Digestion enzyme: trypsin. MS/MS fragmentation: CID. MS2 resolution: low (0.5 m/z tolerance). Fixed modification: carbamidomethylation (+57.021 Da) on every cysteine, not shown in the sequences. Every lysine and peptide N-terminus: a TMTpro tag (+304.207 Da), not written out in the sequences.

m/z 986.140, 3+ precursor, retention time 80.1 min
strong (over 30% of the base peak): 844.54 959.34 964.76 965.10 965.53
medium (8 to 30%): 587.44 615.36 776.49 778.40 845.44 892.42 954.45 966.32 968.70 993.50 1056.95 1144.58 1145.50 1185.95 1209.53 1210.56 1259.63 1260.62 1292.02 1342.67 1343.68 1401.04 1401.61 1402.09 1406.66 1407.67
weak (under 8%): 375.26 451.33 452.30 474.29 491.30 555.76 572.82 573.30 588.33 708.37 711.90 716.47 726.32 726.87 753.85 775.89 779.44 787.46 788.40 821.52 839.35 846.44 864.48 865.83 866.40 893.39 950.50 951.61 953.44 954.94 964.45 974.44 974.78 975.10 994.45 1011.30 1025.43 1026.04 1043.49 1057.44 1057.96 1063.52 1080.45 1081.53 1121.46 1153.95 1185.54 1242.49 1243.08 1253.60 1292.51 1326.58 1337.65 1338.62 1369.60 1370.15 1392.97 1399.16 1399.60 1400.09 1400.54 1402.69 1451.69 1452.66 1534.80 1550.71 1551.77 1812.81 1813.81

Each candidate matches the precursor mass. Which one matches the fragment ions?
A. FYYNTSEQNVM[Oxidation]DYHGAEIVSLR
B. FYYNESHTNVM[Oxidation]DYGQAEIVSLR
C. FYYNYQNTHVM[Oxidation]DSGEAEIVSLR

Select A (FYYNTSEQNVM[Oxidation]DYHGAEIVSLR). Compare the matched b and y ions: 28 for A, 14 for B and 17 for C.

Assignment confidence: 0.99
Annotation: y3+ (375.26), b1+ (452.30), y4+ (474.29), y9++ (491.30), y10++ (572.82), y5+ (587.44), y5+ 13C (588.33), b2+ (615.36), y6+ (716.47), b3+ (778.40), b3+ 13C (779.44), y7+ (787.46), y7+ 13C (788.40), y8+ (844.54), y8+ 13C (845.44), a4+ (864.48), b4+ (892.42), b4+ 13C (893.39), a5+ (965.53), b5+ (993.50), b5+ 13C (994.45), b14++ (1056.95), b6-NH3+ (1063.52), b6+ (1080.45), y10+ (1144.58), y10+ 13C (1145.50), b17++ (1185.95), b7+ (1209.53), b7+ 13C (1210.56), y11+ (1259.63), y11+ 13C (1260.62), b19++ (1292.02), b8+ (1337.65), b8+ 13C (1338.62), y12+ (1406.66), y12+ 13C (1407.67), b9+ (1451.69), b9+ 13C (1452.66), b10+ (1550.71), b10+ 13C (1551.77), b12+ (1812.81), b12+ 13C (1813.81)